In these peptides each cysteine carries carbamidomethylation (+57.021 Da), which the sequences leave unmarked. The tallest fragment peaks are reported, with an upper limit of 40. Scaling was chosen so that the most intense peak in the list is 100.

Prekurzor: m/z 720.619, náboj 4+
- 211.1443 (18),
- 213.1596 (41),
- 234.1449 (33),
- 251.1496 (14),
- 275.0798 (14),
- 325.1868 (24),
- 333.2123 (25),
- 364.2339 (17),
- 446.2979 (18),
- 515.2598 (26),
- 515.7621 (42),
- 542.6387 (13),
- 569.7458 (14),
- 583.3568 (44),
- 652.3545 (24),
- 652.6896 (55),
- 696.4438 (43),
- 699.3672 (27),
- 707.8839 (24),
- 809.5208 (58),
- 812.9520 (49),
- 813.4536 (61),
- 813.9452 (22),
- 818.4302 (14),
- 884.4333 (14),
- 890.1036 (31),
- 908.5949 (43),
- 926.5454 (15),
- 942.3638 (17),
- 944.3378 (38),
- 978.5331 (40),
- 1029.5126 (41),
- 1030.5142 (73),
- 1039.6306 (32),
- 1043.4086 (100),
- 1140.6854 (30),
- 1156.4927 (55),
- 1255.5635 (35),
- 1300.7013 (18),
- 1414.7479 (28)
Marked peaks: [(813.45, "y(14)^2+ iso1"), (809.52, "y(7)"), (1156.49, "b(10)"), (812.95, "y(14)^2+"), (583.36, "y(5)"), (696.44, "y(6)"), (908.59, "y(8)"), (213.16, "b(2)"), (1255.56, "b(11)"), (234.14, "y(2)"), (1039.63, "y(9)"), (1140.69, "y(10)"), (1414.75, "y(12)"), (699.37, "y(12)-NH3^2+"), (333.21, "y(3)"), (325.19, "int(PIN)"), (707.88, "y(12)^2+"), (446.30, "y(4)"), (1300.70, "y(11)"), (211.14, "int(PI)"), (364.23, "int(LLH)"), (275.08, "int(NC)"), (251.15, "int(LH)"), (569.75, "b(10)-H2O^2+")]
Suggested sequence: VLTNMTHEDDVPINCTMVLLHIVSK
ID confidence: very strong, 99%
Other candidates: none
PTMs: only the fixed ones
Theoretical neutral mass: 2878.4391 Da
Protein: Dedicator of cytokinesis protein 11 (DOCK11, Q5JSL3)
Location: 878-902
Species: Homo sapiens
Measured neutral mass: 2878.447 Da
Residues whose order the peaks leave open: V1-L2, T3-D10, P12-I13, S24-K25

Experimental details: The sample originates from Homo sapiens. Sample details: material: peripheral blood mononuclear cell nuclear extract; treatment: none (nuclear proteome); extract: nuclear extract, FASP digest; method: label-free, SAX fractionation; fraction: SAX pH 4. Cleaved with trypsin. Spectra were acquired by HCD fragmentation.